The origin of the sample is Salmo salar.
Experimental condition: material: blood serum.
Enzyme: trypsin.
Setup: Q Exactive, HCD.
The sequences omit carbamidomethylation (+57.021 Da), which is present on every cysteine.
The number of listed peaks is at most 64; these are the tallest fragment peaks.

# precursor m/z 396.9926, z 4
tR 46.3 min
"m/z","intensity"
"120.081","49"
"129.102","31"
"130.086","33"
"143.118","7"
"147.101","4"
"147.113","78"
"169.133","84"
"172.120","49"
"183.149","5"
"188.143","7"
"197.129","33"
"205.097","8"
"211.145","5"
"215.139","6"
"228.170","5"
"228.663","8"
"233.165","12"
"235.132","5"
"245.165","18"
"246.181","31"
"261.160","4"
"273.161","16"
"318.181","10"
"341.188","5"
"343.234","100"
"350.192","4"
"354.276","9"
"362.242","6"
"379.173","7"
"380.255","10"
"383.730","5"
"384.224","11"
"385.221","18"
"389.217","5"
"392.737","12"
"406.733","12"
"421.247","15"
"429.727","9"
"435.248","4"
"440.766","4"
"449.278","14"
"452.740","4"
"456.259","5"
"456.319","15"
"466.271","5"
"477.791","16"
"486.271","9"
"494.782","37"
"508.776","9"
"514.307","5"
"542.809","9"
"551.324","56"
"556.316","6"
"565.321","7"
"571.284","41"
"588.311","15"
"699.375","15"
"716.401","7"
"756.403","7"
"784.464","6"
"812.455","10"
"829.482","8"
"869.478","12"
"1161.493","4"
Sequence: RLDADKIFGLLPVK, 98%
Modified residues: none
Elemental formula: C74H125N19O19
Calculated monoisotopic mass: 1583.9399 Da
Precursor error: +0.9 ppm
Cleavages seen: 10 of 13
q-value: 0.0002
Measured neutral mass: 1583.941 Da
Stretches of unproven order: R1-D3, F8-G9
Ion assignments:
- 343.234: y3
- 169.133: int PV-CO
- 147.113: y1
- 172.120: y3^2
- 120.081: Imm-F
- 571.284: b5
- 197.129: int PV
- 130.086: y1-NH3
- 129.102: y1-H2O
- 246.181: y2
- 385.221: b3
- 699.375: b6
- 456.319: y4
- 392.737: precursor-NH3^4
- 233.165: int IF-CO
- 406.733: b7^2
- 318.181: int IFG
- 812.455: b7
- 508.776: b9^2
- 205.097: int FG
- 228.663: y4^2
- 565.321: b10^2
- 556.316: b10-H2O^2
- 784.464: a7
- 183.149: int LP-CO
- 228.170: y2-H2O
- 211.145: int LP
- 341.188: b6-H2O^2
- 456.259: b4
- 261.160: int IF
- 350.192: b6^2